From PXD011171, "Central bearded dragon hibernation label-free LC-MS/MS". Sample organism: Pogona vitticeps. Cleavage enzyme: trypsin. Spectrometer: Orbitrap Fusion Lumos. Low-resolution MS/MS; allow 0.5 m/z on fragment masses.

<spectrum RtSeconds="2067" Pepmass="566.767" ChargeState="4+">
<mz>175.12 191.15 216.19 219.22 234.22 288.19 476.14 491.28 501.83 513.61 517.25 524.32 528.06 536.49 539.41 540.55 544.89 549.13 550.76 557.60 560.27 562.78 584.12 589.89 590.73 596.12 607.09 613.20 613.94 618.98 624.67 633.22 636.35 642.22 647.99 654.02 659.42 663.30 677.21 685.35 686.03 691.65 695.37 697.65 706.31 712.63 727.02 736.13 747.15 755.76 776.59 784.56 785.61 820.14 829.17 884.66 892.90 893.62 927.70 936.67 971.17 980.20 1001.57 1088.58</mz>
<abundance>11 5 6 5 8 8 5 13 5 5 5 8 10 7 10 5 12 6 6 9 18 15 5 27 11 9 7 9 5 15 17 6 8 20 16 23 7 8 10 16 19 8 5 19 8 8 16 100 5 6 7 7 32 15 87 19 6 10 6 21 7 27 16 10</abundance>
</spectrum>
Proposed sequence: SSMSSQSVTSGHSPAKNDLESK, near certain
Backbone bonds with an ion: 14 of 21
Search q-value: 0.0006
Species: Pogona vitticeps
Neutral mass: 2263.039 Da
Order not shown by the fragments: P14-D18, L19-E20, S21-K22
Fragment assignments:
234.22  y2
476.14  y4
1001.57  y9
1088.58  y10
544.89  y10(2+)
613.20  y11(2+)
642.22  y12(2+)
685.35  y13(2+)
736.13  y14(2+)
491.28  y14(3+)
785.61  y15(2+)
829.17  y16(2+)
892.90  y17(2+)
936.67  y18(2+)
980.20  y19(2+)
654.02  y19(3+)
697.65  y20(3+)
175.12  b2
695.37  b7
216.19  y2-H2O
820.14  y16-H2O(2+)
288.19  b3-H2O